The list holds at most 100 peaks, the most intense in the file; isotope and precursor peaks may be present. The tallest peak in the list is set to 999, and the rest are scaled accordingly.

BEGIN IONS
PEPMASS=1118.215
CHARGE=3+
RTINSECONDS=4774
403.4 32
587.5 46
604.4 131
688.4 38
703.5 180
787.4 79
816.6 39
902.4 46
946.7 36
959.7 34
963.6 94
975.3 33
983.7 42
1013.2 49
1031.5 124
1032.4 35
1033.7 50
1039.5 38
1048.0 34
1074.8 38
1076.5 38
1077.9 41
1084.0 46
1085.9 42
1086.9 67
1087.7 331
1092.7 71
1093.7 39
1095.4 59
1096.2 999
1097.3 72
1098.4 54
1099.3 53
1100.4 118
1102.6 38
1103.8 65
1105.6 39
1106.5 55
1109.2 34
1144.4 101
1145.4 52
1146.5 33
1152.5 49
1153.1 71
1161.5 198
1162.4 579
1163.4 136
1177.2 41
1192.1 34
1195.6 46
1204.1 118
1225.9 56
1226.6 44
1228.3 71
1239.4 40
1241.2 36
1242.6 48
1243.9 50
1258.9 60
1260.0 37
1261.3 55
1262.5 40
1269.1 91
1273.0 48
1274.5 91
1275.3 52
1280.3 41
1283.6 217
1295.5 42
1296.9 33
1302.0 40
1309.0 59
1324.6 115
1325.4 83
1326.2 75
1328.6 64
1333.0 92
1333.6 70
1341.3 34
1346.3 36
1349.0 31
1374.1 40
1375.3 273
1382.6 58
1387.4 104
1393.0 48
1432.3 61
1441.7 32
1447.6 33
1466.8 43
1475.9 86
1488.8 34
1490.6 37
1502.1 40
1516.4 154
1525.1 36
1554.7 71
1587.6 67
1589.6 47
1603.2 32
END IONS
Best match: TFVQLVVDEMPGADSFDYFVEFLVNSVER
Conf.: 90%
Chemical formula: C154H226N34O48S
Monoisotopic mass: 3351.6009 Da
Cleavages seen: 13 of 28
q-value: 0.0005
Neutral mass: 3351.623 Da
Ions assigned:
mz,ion
604.4,y5
688.4,b6
703.5,y6
787.4,b7
902.4,b8
963.6,y8
1031.5,b9
1032.4,b9 13C
1092.7,y9
1093.7,y9 13C
1096.2,y19²⁺
1144.4,b10-H2O
1145.4,b10-H2O 13C
1161.5,y20²⁺
1162.4,b10
1163.4,b10 13C
1269.1,b22²⁺
1274.5,y22-H2O²⁺
1283.6,y22²⁺
1324.6,y23-NH3²⁺ or y23-H2O²⁺
1333.0,y23²⁺
1375.3,b24²⁺
1382.6,y24²⁺
1387.4,b13
1475.9,b26²⁺
1516.4,b27-H2O²⁺

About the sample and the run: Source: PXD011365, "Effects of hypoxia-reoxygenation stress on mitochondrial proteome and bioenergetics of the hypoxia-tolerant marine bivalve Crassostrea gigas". The specimen is from Magallana gigas. Recorded for this sample: material: gill mitochondria. The enzyme used for digestion was trypsin. The fragments were produced by CID. Low-resolution MS/MS; allow 0.5 m/z on fragment masses.